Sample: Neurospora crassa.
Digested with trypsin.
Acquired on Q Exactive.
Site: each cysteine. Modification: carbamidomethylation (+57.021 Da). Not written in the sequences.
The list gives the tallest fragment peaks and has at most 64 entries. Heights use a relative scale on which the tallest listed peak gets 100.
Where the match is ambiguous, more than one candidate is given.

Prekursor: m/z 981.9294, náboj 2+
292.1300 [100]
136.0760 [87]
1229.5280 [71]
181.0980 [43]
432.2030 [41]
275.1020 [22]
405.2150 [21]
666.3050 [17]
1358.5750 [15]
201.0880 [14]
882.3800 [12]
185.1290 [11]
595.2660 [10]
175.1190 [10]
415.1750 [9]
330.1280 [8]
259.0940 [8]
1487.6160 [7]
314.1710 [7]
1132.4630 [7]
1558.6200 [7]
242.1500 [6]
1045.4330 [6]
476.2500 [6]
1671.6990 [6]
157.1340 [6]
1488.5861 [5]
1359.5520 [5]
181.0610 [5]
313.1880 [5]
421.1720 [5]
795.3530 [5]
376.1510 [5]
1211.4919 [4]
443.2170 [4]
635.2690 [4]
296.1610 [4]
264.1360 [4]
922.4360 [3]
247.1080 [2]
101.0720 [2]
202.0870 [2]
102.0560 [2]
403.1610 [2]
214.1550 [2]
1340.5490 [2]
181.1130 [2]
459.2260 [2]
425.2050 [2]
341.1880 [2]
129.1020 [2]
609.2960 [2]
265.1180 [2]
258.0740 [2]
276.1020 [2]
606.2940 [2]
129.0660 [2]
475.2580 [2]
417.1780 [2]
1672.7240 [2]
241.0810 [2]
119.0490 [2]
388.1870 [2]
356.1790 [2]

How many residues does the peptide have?
It contains 16 residues.

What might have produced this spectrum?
{"YQLAEEPSYSEAYPCR": 0.99}

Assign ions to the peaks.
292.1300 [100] b2
136.0760 [87] immonium Y
1229.5280 [71] y10
181.0980 [43] ?
432.2030 [41] y3
275.1020 [22] b2-NH3
405.2150 [21] b3
666.3050 [17] y5
1358.5750 [15] y11
201.0880 [14] internal-AE
882.3800 [12] y7
185.1290 [11] internal-LA
595.2660 [10] y4
175.1190 [10] y1
415.1750 [9] y3-NH3
330.1280 [8] internal-AEE
259.0940 [8] internal-EE
1487.6160 [7] y12
314.1710 [7] internal-LAE
1132.4630 [7] y9
1558.6200 [7] ?
242.1500 [6] internal-QL
1045.4330 [6] y8
476.2500 [6] b4
1671.6990 [6] ?
157.1340 [6] internal-LA-CO
1488.5861 [5] ?
1359.5520 [5] ?
181.0610 [5] ?
313.1880 [5] internal-QLA
421.1720 [5] ?
795.3530 [5] y6
376.1510 [5] ?
1211.4919 [4] ?
443.2170 [4] internal-LAEE
635.2690 [4] internal-PSYSEA
296.1610 [4] internal-LAE-H2O
264.1360 [4] a2
922.4360 [3] ?
247.1080 [2] ?
101.0720 [2] immonium Q
202.0870 [2] ?
102.0560 [2] immonium E
403.1610 [2] ?
214.1550 [2] internal-QL-CO
1340.5490 [2] y11-H2O
181.1130 [2] ?
459.2260 [2] b4-NH3
425.2050 [2] ?
341.1880 [2] ?
129.1020 [2] ?
609.2960 [2] ?
265.1180 [2] ?
258.0740 [2] ?
276.1020 [2] ?
606.2940 [2] ?
129.0660 [2] ?
475.2580 [2] ?
417.1780 [2] ?
1672.7240 [2] ?
241.0810 [2] internal-EE-H2O
119.0490 [2] ?
388.1870 [2] b3-NH3
356.1790 [2] ?

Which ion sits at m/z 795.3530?
The peak at m/z 795.3530 is y6: the last 6 residues (EAYPCR), charge 1+.

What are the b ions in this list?
b2, b3 and b4.